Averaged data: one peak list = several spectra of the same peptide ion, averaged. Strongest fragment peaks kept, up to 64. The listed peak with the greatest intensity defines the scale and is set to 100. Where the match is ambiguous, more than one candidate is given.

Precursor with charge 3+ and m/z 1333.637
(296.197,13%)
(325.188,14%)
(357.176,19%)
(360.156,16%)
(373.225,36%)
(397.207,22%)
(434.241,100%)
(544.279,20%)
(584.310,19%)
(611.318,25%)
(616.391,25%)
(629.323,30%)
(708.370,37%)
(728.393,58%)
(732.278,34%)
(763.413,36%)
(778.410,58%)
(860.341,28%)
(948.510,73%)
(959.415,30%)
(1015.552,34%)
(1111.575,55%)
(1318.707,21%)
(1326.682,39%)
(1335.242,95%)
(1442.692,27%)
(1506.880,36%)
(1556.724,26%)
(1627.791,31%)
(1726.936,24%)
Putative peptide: EVFGPVVSVTPFDNEEQVVNWANDSQYGLASSVWTK
Confidence: low, 55%
Close rivals: another sequence or form [low, 45%]
Peak annotations: 296.197 internal-PVV; 357.176 internal-EQV; 360.156 internal-PFD; 434.241 y3; 611.318 b6-H2O; 629.323 b6; 728.393 b7; 732.278 internal-PFDNEE; 778.410 y7; 948.510 y9; 1015.552 b10; 1111.575 y10; 1326.682 y12; 1627.791 y29-NH3++

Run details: Organism(s): Escherichia coli. Peptides were fragmented with HCD.